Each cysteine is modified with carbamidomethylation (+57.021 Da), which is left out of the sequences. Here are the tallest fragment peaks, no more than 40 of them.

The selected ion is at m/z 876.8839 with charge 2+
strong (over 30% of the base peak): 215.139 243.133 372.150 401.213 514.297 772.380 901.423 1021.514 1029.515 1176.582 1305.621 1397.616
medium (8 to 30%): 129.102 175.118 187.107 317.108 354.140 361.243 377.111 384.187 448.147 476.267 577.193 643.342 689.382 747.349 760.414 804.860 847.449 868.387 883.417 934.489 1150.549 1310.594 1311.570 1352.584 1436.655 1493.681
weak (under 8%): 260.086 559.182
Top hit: GSDGMEFKEEELPER
Assignment confidence: 90%
Modifications: none
Elemental formula: C73H113N19O29S
Backbone bonds with an ion: 12 of 14
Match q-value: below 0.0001
Source protein: LIM zinc-binding domain-containing protein (MEDL_68102, A0A8S3VFX6)
Protein positions: 409-423
Species: Mytilus edulis
Neutral mass: 1751.753 Da
Residues whose order the peaks leave open: G1-S2, P13-E14
Labelled peaks: 901.42 = y7, 1176.58 = y9, 1029.52 = y8, 1305.62 = y10, 401.21 = y3, 772.38 = y6, 514.30 = y4, 747.35 = y12(2+), 175.12 = y1, 643.34 = y5, 384.19 = y3-17, 1436.66 = y11, 883.42 = y7-18, 804.86 = y13(2+), 317.11 = b4, 1493.68 = y12, 577.19 = b6, 448.15 = b5, 260.09 = b3, 559.18 = b6-18
Probable second peptide in the scan: EIISCESSSAGGVDTLK, charge 2, m/z 876.92; its peaks: 243.13 = b2, 361.24 = y3, 476.27 = y4, 689.38 = y7, 760.41 = y8, 847.45 = y9, 1021.51 = y11, 1150.55 = y12, 1397.62 = y14

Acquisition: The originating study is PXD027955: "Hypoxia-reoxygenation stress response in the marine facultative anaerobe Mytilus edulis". Sample species: Mytilus edulis. Experimental condition: material: digestive gland mitochondria; extract: phosphoprotein enrichment; treatment: hypoxia-reoxygenation (10 min anoxia, 15 min reoxygenation). Proteins were proteolysed with trypsin. Acquisition was done on Q Exactive.